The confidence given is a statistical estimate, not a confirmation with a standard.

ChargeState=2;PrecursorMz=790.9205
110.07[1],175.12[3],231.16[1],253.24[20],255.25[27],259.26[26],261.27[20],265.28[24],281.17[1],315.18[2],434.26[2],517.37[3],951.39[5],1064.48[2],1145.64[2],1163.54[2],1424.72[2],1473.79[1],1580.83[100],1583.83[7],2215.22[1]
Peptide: [TMTpro]-LVIGGAQESC[Carbamidomethyl]SR
Estimated probability: 90%
Could also be: nothing close
Mods: a TMTpro tag on the N-terminus and carbamidomethylation on C10 | Monoisotopic mass: 1579.8313 Da | Precursor error: -3.1 ppm | Explained intensity: 45% | Residues whose order the peaks leave open: G4-S11
Identified fragments: 175.12: y1, 951.39: y9, 1064.48: y10, 1163.54: y11, 517.37: b2, 1580.83: precursor

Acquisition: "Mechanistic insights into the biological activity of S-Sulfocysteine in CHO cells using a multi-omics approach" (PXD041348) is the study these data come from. Sample organism: Cricetulus griseus. Sample conditions: run type: fraction series; strain: CHO-K1 GS; material: cells; extract: tryptic peptides, high pH reversed-phase fraction; fraction: fraction 3. The sample was digested using trypsin. Measurements were performed with timsTOF Pro as the instrument.